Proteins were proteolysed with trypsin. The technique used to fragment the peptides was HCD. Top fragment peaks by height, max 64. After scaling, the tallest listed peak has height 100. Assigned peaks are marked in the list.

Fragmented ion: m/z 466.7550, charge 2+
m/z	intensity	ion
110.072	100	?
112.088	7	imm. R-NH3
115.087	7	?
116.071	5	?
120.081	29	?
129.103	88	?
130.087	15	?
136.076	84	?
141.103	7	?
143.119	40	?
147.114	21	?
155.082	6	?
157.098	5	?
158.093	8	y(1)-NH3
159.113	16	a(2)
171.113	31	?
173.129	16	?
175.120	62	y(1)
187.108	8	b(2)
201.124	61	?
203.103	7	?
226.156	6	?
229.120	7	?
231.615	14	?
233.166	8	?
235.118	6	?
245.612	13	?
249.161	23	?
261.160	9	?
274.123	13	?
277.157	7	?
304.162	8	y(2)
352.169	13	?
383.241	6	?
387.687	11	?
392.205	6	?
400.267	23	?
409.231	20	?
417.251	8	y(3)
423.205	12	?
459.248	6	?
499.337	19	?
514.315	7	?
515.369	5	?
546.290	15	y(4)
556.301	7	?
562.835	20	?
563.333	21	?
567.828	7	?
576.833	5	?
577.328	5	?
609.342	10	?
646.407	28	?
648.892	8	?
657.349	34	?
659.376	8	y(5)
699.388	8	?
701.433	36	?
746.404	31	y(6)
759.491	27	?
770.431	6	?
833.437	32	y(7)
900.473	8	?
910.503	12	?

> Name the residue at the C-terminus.
Arginine, written R.

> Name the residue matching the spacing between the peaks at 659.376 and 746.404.
Difference 87.028, in line with serine (S) (residue mass 87.032).

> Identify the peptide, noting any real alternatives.
VSSLEIER, probability 0.98
Likely co-fragmented peptide: YLTFPHR [z=2] - b(2) at 277.157, y(3) at 409.231, y(4) at 556.301, y(5) at 657.349, y(6) at 770.431